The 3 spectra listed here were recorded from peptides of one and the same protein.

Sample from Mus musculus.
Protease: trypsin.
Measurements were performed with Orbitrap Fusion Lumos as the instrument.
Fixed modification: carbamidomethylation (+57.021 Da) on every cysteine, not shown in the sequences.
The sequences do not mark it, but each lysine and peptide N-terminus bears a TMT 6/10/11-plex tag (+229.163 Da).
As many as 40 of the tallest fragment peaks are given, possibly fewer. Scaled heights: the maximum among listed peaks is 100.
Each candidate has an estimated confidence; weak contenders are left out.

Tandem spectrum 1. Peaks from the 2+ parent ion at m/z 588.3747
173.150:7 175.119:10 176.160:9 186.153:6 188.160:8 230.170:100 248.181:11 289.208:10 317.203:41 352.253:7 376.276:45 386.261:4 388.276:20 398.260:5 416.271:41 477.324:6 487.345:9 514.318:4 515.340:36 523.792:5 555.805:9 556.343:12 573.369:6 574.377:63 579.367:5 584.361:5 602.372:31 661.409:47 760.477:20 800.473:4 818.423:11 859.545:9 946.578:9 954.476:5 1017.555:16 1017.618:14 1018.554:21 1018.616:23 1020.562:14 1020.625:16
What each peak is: 230.170 (cleaved tag) | 289.208 (a1) | 317.203 (b1) | 376.276 (y1) | 388.276 (a2) | 398.260 (b2-H2O) | 416.271 (b2) | 477.324 (y2) | 487.345 (a3) | 515.340 (b3) | 574.377 (y3) | 579.367 (parent-H2O²⁺) | 584.361 (b4-H2O) | 602.372 (b4) | 661.409 (y4) | 760.477 (y5) | 800.473 (b6) | 859.545 (y6)
Match: SVVSPTK
Match probability: 0.99
Also possible: none

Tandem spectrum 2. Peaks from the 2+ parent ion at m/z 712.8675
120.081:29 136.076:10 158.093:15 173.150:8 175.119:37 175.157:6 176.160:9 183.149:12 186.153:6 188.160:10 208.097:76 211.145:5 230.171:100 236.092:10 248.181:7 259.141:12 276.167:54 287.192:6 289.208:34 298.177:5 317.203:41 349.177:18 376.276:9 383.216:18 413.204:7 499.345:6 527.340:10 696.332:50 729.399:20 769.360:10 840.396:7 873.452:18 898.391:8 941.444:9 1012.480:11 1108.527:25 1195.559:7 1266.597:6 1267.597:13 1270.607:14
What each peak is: 120.081 (immonium F) | 158.093 (y1-NH3) | 175.119 (y1) | 183.149 (internal PL-CO) | 211.145 (internal PL) | 230.171 (cleaved tag) | 259.141 (y2-NH3) | 276.167 (y2) | 289.208 (a1) | 298.177 (internal PLS) | 317.203 (b1) | 413.204 (internal PLSD) | 499.345 (a3) | 527.340 (b3) | 696.332 (y6) | 729.399 (b5) | 873.452 (b7) | 898.391 (y8) | 1108.527 (y10)
Match: SPLSDSGFETR
Match probability: 0.99
Also possible: none

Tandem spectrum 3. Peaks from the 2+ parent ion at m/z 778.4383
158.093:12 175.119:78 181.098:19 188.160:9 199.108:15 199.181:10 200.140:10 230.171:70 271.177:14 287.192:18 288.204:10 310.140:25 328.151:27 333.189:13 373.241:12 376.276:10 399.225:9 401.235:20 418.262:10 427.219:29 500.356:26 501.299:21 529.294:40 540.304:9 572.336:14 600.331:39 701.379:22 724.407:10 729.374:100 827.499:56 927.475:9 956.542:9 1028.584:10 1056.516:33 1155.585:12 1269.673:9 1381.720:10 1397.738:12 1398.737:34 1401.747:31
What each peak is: 158.093 (y1-NH3) | 175.119 (y1) | 181.098 (internal PT-H2O) | 199.108 (internal PT) | 230.171 (cleaved tag) | 271.177 (y2-NH3) | 287.192 (b1) | 288.204 (y2) | 310.140 (internal EPT-H2O) | 328.151 (internal EPT) | 373.241 (a2) | 401.235 (b2) | 427.219 (internal PTEV) | 500.356 (y4) | 501.299 (a3) | 529.294 (b3) | 540.304 (internal PTEVI) | 572.336 (a4) | 600.331 (b4) | 701.379 (a5) | 729.374 (b5) | 827.499 (y7) | 927.475 (b7) | 956.542 (y8) | 1056.516 (b8) | 1155.585 (b9) | 1269.673 (y11)
Match: GNQAEPTEVIIR
Match probability: 0.99
Also possible: none

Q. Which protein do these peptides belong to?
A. 480-kDa ankyrinG (Ank3, W6PPR4).